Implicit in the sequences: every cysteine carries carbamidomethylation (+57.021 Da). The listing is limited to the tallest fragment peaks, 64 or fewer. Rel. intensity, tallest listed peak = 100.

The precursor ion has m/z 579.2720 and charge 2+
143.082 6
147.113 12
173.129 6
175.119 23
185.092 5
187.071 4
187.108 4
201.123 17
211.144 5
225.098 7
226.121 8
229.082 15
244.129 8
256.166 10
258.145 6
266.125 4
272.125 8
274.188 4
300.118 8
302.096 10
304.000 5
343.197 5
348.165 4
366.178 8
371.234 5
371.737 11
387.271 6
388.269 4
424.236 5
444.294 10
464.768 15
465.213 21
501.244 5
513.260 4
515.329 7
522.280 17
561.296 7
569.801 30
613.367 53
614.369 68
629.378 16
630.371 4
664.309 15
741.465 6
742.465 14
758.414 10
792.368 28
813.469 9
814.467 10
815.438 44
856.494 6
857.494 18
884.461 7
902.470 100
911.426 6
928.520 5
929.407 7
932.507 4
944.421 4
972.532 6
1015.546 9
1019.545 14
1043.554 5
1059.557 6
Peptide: DLHQYYYR [90%]
Modifications: none | Calculated monoisotopic mass: 1156.5302 Da | Intensity explained: 15% | Bonds covered: 5 of 7 | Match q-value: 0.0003 | Protein match: N-sulfoglucosamine sulfohydrolase (SGSH, E1BFX4) | Taxon: Bos taurus
Fragment matches: y1 = 175.119, a2 = 201.123, b3-H2O = 348.165, b3 = 366.178, y6^2 = 465.213, y3 = 501.244, y4 = 664.309, y5 = 792.368

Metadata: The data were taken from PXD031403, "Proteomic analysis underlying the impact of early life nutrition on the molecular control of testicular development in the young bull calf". The sample is from Bos taurus. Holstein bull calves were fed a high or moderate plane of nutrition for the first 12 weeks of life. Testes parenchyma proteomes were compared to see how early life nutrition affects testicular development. Sample conditions: material: testes parenchyma. Enzyme used for proteolysis: trypsin. MS2 spectra: HCD, acquired on Q Exactive.